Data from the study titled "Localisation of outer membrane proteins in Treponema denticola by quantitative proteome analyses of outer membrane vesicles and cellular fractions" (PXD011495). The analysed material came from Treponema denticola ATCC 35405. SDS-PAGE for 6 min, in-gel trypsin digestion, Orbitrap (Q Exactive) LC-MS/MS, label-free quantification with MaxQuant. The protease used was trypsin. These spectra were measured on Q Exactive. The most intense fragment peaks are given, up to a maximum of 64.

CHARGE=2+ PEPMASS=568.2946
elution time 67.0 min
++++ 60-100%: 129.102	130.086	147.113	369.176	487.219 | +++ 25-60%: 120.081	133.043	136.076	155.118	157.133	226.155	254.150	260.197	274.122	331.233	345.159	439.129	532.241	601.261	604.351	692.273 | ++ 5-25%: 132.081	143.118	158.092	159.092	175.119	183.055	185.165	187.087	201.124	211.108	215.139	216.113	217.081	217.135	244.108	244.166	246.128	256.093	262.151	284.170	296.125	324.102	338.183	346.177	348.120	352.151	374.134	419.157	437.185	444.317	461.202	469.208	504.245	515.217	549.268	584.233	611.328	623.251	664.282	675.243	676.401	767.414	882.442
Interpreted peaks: y1 147.11, y2 260.20, y3 331.23, y4 444.32, y5 604.35, y6 767.41, y7 882.44, b2 254.15, b3 369.18, b4 532.24, b5 692.27, y1-H2O 129.10, y1-NH3 130.09, b3-NH3 352.15, b4-NH3 515.22, b5-NH3 675.24, a2 226.16, a4 504.25, C(cam)L-CO internal 246.13, C(cam)L internal 274.12, YC(cam) internal 324.10, C(cam)LA internal 345.16, YC(cam)L internal 437.19, DYC(cam) internal 439.13, Imm-C(cam) 133.04, Imm-Y 136.08
Candidate: (+26)-INDYC(cam)LAIK, probability 90%
Calculated monoisotopic mass: 1134.5743 Da
Intensity explained: 64%
From protein: Oligopeptide/dipeptide ABC transporter, periplasmic peptide-binding protein, putative (TDE_0985, Q73P15)
Protein's organism: Treponema denticola
Observed mass: 1134.575 Da